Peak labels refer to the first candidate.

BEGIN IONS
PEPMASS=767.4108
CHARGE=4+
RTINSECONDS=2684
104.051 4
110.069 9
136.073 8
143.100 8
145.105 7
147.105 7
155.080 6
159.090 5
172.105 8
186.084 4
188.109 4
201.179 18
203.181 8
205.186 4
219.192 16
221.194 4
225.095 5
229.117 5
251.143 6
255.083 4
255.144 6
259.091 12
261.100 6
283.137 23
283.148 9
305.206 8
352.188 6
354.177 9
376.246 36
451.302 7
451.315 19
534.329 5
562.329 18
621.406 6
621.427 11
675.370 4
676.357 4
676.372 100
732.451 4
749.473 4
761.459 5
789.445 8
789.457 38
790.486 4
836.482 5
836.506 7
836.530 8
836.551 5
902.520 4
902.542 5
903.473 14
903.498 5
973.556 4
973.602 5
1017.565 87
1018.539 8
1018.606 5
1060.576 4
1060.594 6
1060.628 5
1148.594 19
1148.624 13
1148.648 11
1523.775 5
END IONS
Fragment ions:
  451.315 y1 +K[+304.2054]
  621.427 y3 +GI
  749.473 y4 +Q
  836.506 y5 +S
  973.556 y6 +H
  1060.594 y7 +S
  903.473 y15++
  376.246 b1 +[+304.2054]-A
  562.329 b2 +W
  676.372 b3 +N
  789.457 b4 +I
  902.542 b5 +I
  1017.565 b6 +D
  1148.594 b7 +M
  732.451 y4-NH3
  534.329 a2
  761.459 a4
  155.080 internal PG
  225.095 internal SH
  229.117 internal ID
  283.137 internal PGQ
  354.177 internal PGQA
  104.051 imm M
  110.069 imm H
  136.073 imm Y
  159.090 imm W
Leading candidate: [+304.2054]-AWNIIDMIPGQATGAYSHSQGIK[+304.2054] (confidence 99%)
Elemental formula: C123[13C]14H216N36[15N]2O39S
Theoretical neutral mass: 3065.6218 Da
Share of listed intensity explained: 64%
Cleavages seen: 14 of 22
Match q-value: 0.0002
Order not shown by the fragments: P9-Y16, G21-I22

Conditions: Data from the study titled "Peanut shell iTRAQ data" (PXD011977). Taxon: Arachis hypogaea. The sample: run type: fraction series; material: shell; extract: high-pH reversed-phase peptide fraction; itraq channels: mixed treatment conditions. The proteins were cleaved with trypsin. Note that the instrument was TripleTOF 5600.